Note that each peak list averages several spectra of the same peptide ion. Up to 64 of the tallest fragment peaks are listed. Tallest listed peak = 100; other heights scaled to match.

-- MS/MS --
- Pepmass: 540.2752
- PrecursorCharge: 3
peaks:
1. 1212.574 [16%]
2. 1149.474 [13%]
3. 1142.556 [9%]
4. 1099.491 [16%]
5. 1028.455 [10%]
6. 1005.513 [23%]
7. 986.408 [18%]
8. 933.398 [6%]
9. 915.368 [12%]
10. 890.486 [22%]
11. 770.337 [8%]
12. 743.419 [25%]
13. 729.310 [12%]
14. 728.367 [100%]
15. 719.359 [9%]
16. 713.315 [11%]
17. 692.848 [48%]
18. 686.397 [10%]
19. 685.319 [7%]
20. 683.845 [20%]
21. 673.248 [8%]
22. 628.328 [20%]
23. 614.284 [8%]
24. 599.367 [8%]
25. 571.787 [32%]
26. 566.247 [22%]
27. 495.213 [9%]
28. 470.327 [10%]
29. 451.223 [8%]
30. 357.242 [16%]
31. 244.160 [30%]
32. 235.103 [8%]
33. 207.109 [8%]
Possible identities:
1. YAELHDFGSEILPK | 99%
Share of listed intensity explained: 78%
Bonds covered: 12 of 13
Protein: Glucose-1-phosphate adenylyltransferase large subunit 2, chloroplastic/amyloplastic (AGP2, P55234)
Order not fixed by the main ion series: P13-K14
Matched peaks: a2 (207.109) | b2 (235.103) | y2 (244.160) | y3 (357.242) | internal AELH (451.223) | y4 (470.327) | internal ELHD (495.213) | y10 2+ (571.787) | y5 (599.367) | b5 (614.284) | y11 2+ (628.328) | y12-H2O 2+ (683.845) | y6 (686.397) | y12 2+ (692.848) | y13-H2O 2+ (719.359) | y13 2+ (728.367) | b6 (729.310) | y7 (743.419) | y8 (890.486) | b8 (933.398) | y9 (1005.513) | y10 (1142.556) | b10 (1149.474)

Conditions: In terms of species, the sample is from Zea mays. The experiment used CID for fragmentation.